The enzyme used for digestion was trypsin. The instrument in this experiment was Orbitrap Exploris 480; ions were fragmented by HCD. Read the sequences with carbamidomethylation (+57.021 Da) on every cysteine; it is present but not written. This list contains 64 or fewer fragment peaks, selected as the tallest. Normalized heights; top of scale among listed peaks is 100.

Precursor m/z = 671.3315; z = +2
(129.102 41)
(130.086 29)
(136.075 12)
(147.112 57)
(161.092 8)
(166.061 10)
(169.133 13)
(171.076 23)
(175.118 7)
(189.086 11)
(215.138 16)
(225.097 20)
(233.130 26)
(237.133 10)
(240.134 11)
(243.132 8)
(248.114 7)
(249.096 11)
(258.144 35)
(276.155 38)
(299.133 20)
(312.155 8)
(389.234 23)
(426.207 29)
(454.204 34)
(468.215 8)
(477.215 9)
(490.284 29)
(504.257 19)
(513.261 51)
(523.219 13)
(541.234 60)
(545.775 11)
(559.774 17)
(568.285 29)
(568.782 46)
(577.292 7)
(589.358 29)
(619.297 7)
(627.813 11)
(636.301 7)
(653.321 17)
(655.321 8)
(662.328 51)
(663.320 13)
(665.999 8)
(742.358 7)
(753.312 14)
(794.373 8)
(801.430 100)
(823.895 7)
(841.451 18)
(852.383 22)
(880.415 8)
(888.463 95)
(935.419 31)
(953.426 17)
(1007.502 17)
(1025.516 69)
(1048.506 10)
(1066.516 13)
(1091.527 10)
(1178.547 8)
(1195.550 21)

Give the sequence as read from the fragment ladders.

The 2+ precursor ion, m/z 671.3315, has neutral mass 1340.648 Da.

The y ions, taken from the C-terminus, build up from water plus a proton (19.018):
y1 147.112: +128.094 = K
y2 276.155: +129.043 = E
y3 389.234: +113.079 = L/I
y4 490.284: +101.050 = T
y5 589.358: +99.074 = V
y7 801.430: +212.072 = a gap that fits D + P (order open)
y8 888.463: +87.033 = S
y9 1025.516: +137.053 = H
Last y ion to MH+: 316.14 = a gap that fits C(+57.02) + R (order open)

b ions in order from the N-terminus, measured from a proton (1.007):
b2 189.086: +188.079 = a gap that fits G + M, or S + T (order open)
b4 454.204: +265.118 = a gap that fits H + Q (order open)
b5 541.234: +87.030 = S
b7 753.312: +212.078 = a gap that fits D + P (order open)
b8 852.383: +99.071 = V
b9 953.426: +101.043 = T
b10 1066.516: +113.090 = L/I
b11 1195.550: +129.034 = E
Between the last b ion and the whole peptide (MH+ - H2O): 128.10 = K

Joining the ladders at b 189.086 and y 1025.516: 128.06 = Q

So far the sequence reads {188.079}QHS{212.078}VTLEK, with masses in place of the unread parts. L stands for leucine or isoleucine, which have the same mass.

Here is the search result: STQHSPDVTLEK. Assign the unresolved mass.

The gap of 188.079 is ST, calculated 188.080.
The gap of 212.078 is PD, calculated 212.080.
Total: 1340.657 Da calculated, 1340.648 Da from the precursor.

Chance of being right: 0.90
What each peak is: y1+ +K (147.11), y2+ +E (276.16), y3+ +L (389.23), y4+ +T (490.28), y5+ +V (589.36), y7+ +PD (801.43), y8+ +S (888.46), y9+ +H (1025.52), y9++ (513.26), y10++ +Q (577.29), y11++ +T (627.81), b2+ +ST (189.09), b4+ +QH (454.20), b5+ +S (541.23), b7+ +PD (753.31), b8+ +V (852.38), b9+ +T (953.43), b9++ (477.22), b10+ +L (1066.52), b11+ +E (1195.55), y1-H2O+ (129.10), y1-NH3+ (130.09), y2-H2O+ (258.14), y9-H2O+ (1007.50), y9-H2O++ (504.26), y10-H2O++ (568.29), y10-NH3++ (568.78), y11-NH3++ (619.30), b2-H2O+ (171.08), b3-H2O+ (299.13), b5-H2O+ (523.22), b9-H2O+ (935.42), b9-H2O++ (468.22), b10-H2O+ (1048.51), a2+ (161.09), a4+ (426.21), precursor-H2O++ (662.33), internal TL (215.14), internal HS (225.10), internal LE (243.13), internal PDV (312.16)